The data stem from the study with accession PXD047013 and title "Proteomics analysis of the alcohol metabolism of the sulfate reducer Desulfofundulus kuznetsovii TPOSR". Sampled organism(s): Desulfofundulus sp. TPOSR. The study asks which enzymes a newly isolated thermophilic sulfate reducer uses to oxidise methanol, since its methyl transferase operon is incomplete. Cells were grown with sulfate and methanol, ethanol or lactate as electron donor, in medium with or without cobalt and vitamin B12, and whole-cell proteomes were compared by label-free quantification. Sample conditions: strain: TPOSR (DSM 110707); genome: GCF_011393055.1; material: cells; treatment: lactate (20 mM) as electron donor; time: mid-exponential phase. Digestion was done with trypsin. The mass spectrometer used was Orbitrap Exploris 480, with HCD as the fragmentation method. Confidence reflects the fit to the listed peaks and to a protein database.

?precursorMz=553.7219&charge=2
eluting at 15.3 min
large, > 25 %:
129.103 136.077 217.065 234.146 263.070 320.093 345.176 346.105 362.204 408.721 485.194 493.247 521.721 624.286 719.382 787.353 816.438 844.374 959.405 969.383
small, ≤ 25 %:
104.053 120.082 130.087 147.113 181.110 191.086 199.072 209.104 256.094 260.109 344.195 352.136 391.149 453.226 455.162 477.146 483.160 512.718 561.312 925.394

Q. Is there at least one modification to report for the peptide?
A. Yes, this peptide has oxidation on M1.

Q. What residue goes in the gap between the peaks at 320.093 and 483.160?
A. The separation is 163.067, consistent with tyrosine (Y) at residue mass 163.063.

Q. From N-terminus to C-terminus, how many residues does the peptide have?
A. The peptide is 9 residues long.

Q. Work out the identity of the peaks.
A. [(147.113, "y_1"), (234.146, "y_2"), (362.204, "y_3"), (493.247, "y_4"), (624.286, "y_5"), (787.353, "y_6"), (844.374, "y_7"), (959.405, "y_8"), (263.070, "b_2"), (320.093, "b_3"), (483.160, "b_4"), (129.103, "y_1-H2O"), (130.087, "y_1-NH3"), (344.195, "y_3-H2O"), (345.176, "y_3-NH3"), (199.072, "b_2-CH4SO"), (256.094, "b_3-CH4SO"), (455.162, "a_4"), (521.721, "precursor-CH4SO++"), (260.109, "internal-MQ"), (352.136, "internal-GYM"), (391.149, "internal-MMQ"), (104.053, "imm M"), (136.077, "imm Y")]

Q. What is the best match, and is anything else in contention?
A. M[+15.9949]DGYMMQSK [very high]

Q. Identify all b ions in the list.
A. b2, b3 and b4.